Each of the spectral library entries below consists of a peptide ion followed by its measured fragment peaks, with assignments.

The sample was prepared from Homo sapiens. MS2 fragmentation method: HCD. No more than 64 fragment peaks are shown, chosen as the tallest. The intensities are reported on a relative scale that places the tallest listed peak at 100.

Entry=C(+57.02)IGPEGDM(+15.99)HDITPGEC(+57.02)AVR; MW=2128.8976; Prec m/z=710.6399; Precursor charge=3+
Peak;peak_mz;RA;Annotation
1;105.066;5;
2;129.102;15;
3;130.087;5;
4;133.043;11;a1
5;136.076;15;
6;143.118;5;internal-IG-CO
7;147.113;14;
8;155.117;3;
9;157.098;3;
10;161.038;4;
11;171.112;3;internal-IG
12;173.092;4;
13;175.119;6;y1
14;185.165;5;
15;199.109;4;internal-TP
16;201.105;6;
17;204.134;3;
18;213.160;3;
19;216.098;11;
20;227.103;4;internal-PE
21;229.101;4;
22;244.165;4;
23;246.107;4;
24;246.127;100;a2
25;265.118;10;
26;274.123;16;b2
27;293.114;6;
28;331.144;6;b3
29;394.688;11;y7^2+
30;401.180;3;
31;473.732;42;
32;503.624;3;
33;504.251;11;
34;567.770;15;
35;587.019;3;
36;685.484;3;
37;691.323;3;y6
38;692.313;3;y12-H2O^2+
39;694.319;3;
40;696.325;3;
41;701.813;4;
42;788.371;47;y7
43;845.447;14;
44;847.436;4;
45;848.424;15;
46;851.867;5;y15^2+
47;859.417;11;
48;889.415;23;y8
49;896.895;21;
50;897.403;27;
51;900.391;5;y16^2+
52;900.884;11;
53;920.383;3;y17-NH3^2+
54;928.901;34;y17^2+
55;929.400;48;y17^2+ iso1
56;933.443;4;
57;946.463;6;
58;969.372;4;
59;1002.507;9;y9
60;1007.501;4;
61;1070.447;3;
62;1117.533;6;y10
63;1134.542;4;
64;1207.578;4;
Confidence: firm, 99%

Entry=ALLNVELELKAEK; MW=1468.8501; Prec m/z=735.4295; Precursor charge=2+
Peak;peak_mz;RA;Annotation
1;110.071;28;
2;120.081;68;
3;127.086;12;
4;129.102;52;y1-H2O
5;130.086;23;y1-NH3
6;136.076;78;
7;147.113;41;y1
8;155.081;30;
9;157.133;55;a2
10;158.092;12;
11;175.119;32;
12;185.129;77;b2
13;186.087;24;
14;187.144;25;
15;199.180;37;
16;201.123;29;
17;205.097;29;
18;207.112;11;
19;215.139;27;
20;226.119;33;
21;227.175;29;
22;228.135;46;
23;229.118;10;
24;257.123;11;
25;283.143;40;
26;286.140;22;
27;297.191;12;
28;298.211;25;b3
29;311.139;19;
30;334.139;13;
31;347.191;26;y3
32;381.211;19;
33;394.176;26;
34;412.186;31;
35;475.287;24;y4
36;482.244;24;
37;507.262;23;
38;511.328;11;b5
39;582.752;11;
40;583.749;12;
41;586.829;21;y10^2+
42;588.372;30;y5
43;597.270;10;
44;609.315;12;
45;616.320;10;
46;643.369;47;y11^2+
47;717.417;21;y6
48;772.415;15;
49;830.506;40;y7
50;831.375;100;
51;846.412;22;
52;903.452;11;
53;903.785;33;
54;904.127;21;
55;941.499;33;
56;945.444;22;
57;947.459;21;
58;959.539;98;y8
59;1058.609;52;y9
60;1135.550;12;
61;1155.627;20;y10-NH3
62;1158.595;21;
63;1172.645;57;y10
64;1285.730;22;y11
Confidence: firm, 99%